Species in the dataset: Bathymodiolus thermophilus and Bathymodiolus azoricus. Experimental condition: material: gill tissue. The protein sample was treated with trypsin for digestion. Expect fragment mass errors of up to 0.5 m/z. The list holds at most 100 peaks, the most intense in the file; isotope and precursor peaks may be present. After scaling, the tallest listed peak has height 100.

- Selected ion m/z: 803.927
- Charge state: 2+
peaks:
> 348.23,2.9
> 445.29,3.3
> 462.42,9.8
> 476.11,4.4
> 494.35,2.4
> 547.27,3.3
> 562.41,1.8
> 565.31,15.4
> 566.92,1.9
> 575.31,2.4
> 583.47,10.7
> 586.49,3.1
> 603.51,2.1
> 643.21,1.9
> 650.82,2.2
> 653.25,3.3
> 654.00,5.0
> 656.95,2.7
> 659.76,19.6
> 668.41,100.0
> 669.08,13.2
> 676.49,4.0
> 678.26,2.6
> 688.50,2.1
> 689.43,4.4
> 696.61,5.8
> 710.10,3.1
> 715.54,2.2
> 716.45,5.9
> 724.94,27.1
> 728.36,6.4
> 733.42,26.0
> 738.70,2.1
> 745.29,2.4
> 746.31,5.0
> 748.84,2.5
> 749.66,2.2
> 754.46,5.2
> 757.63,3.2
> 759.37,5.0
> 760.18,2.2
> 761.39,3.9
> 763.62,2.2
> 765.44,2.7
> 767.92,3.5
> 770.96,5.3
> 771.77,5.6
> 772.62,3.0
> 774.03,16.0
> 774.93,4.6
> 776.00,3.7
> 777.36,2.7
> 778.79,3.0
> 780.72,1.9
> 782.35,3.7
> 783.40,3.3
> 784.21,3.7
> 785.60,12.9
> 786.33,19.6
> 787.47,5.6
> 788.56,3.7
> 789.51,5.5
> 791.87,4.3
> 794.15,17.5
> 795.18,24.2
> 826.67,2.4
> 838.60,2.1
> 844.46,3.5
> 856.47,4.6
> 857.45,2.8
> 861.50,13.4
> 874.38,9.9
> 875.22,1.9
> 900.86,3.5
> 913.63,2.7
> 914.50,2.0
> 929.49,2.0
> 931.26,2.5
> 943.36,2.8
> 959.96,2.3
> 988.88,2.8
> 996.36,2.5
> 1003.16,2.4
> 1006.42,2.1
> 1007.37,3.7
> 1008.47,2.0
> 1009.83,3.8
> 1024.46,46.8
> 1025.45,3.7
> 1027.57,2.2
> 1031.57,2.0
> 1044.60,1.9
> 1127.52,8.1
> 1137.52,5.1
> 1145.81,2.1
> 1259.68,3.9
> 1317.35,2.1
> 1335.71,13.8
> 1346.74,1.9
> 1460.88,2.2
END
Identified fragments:
| m/z | ion |
|---|---|
| 348.23 | y3 |
| 462.42 | y4 |
| 575.31 | y5 |
| 676.49 | y6 |
| 733.42 | y7 |
| 861.50 | y8 |
| 1024.46 | y9 |
| 1335.71 | y12 |
| 668.41 | y12²⁺ |
| 724.94 | y13²⁺ |
| 583.47 | b6 |
| 746.31 | b7 |
| 874.38 | b8 |
| 1259.68 | b12 |
| 1346.74 | b13 |
| 1460.88 | b14 |
| 445.29 | y4-NH3 |
| 844.46 | y8-NH3 |
| 565.31 | b6-H2O |
| 728.36 | b7-H2O |
| 856.47 | b8-H2O |
| 913.63 | b9-H2O |
| 1127.52 | b11-H2O |
| 795.18 | parent-H2O²⁺ |
| 875.22 | b8 M+1 |
| 1025.45 | y9 M+1 |
Peptide candidates:
  ASLPTIYQGTINSNK	99%
Formula: C70H115N19O24
Calculated monoisotopic mass: 1605.8362 Da
Intensity explained: 53%
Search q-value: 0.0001
Precursor neutral mass: 1605.839 Da